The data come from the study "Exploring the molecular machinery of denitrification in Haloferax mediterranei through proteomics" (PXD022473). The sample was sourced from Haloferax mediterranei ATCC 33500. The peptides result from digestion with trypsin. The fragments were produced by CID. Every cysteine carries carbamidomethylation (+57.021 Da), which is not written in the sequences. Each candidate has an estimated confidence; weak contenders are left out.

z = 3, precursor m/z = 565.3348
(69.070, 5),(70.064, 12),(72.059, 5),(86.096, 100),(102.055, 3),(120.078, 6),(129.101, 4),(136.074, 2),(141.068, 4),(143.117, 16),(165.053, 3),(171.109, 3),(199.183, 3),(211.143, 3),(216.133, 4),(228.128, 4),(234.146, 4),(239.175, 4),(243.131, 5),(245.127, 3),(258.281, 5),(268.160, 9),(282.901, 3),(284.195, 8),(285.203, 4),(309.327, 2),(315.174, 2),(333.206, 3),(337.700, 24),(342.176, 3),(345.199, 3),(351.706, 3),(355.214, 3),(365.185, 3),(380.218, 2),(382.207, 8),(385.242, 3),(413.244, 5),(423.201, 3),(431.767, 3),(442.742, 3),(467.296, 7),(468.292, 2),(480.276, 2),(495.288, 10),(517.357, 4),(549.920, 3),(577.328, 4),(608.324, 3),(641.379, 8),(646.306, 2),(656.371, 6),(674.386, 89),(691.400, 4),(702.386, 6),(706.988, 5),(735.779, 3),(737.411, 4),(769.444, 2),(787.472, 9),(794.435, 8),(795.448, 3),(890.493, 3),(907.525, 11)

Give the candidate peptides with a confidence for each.
GILEPGLNIIPPFVSK
Confidence in the match: 99%

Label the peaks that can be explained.
y2 (234.15); y4 (480.28); y5 (577.33); y6 (674.39); y6²⁺ (337.70); y7 (787.47); y12²⁺ (641.38); b3 (284.20); b4 (413.24); b8 (794.44); b9 (907.53); y1-H2O (129.10); y2-H2O (216.13); y6-H2O (656.37); b9-NH3 (890.49); a2 (143.12); a4 (385.24); internal-IP (211.14); internal-LE (243.13); internal-PF (245.13); internal-PGLN (382.21); internal-PGLNI (495.29); imm(P) (70.06); imm(L/I) (86.10); imm(E) (102.06); imm(F) (120.08)

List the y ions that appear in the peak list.
y2, y4, y5, y6, y7 and y12.

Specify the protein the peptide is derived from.
Phosphoesterase (hflC, I3R0L7), residues 99 to 114.

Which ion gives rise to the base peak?
The ion observed at m/z 86.096 is imm(L/I). It represents the immonium ion of leucine or isoleucine.